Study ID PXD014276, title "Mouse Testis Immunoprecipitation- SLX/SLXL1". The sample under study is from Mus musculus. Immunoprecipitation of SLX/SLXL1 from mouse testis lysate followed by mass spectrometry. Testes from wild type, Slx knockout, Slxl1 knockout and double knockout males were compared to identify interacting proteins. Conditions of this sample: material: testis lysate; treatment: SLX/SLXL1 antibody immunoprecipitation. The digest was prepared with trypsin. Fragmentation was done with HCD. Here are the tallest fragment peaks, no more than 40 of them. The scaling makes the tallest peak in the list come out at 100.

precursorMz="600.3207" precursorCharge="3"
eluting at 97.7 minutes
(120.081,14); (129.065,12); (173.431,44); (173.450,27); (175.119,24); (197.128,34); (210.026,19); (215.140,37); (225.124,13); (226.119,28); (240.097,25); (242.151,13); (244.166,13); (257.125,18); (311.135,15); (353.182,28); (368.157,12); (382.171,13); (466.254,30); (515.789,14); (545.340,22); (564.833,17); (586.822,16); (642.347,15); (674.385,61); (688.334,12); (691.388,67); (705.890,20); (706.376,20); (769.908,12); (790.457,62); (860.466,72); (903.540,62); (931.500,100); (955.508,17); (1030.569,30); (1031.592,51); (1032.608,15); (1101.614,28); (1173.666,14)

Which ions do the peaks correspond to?
y(1) 175.12 | a(2) 215.14 | b(2)-18 225.12 | LQ internal 242.15 | QQ internal 257.13 | b(3)-18 353.18 | y(7)^2 466.25 | y(8)^2 515.79 | y(4) 545.34 | y(10)^2 586.82 | y(11)-17^2 642.35 | y(5) 674.39 | y(12)-18^2 705.89 | y(12)-17^2 706.38 | y(13)-18^2 769.91 | y(6) 860.47 | y(7) 931.50 | y(8) 1030.57 | y(9) 1101.61

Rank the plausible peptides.
ELQQQAAVAWEELKR
Match confidence: near certain

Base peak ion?
Peak m/z 931.500 -> y(7): the last 7 residues (AWEELKR), charge 1+.

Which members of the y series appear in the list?
y1, y4, y5, y6, y7, y8, y9 and y10.

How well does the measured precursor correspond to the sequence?
Calc. m/z 600.3197, error +1.6 ppm.

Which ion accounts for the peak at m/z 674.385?
Ion: y(5). m/z: 674.385. Corresponds to the last 5 residues (EELKR), charge 1+.